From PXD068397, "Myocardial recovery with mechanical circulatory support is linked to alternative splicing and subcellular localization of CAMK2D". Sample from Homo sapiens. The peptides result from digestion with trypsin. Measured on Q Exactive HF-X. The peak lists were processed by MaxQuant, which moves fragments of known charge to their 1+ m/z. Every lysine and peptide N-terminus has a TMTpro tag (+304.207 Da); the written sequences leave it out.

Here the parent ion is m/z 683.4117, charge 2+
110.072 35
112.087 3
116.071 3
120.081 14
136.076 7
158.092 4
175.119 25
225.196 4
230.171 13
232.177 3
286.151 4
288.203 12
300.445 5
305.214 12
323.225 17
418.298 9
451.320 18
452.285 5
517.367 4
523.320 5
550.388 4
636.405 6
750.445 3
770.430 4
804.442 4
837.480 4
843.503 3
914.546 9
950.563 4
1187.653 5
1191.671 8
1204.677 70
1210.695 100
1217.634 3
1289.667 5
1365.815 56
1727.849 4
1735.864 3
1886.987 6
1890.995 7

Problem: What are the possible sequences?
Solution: FALNSLLQR
Match confidence: 0.99
Other contenders: none close

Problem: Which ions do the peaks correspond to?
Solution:
mz,ion
112.087,imm R-NH3
120.081,imm F
158.092,y1-NH3
175.119,y1
286.151,y2-NH3
305.214,tag ion
452.285,b1
523.320,b2
636.405,b3
750.445,b4
837.480,b5
843.503,y7
914.546,y8
950.563,b6
1365.815,parent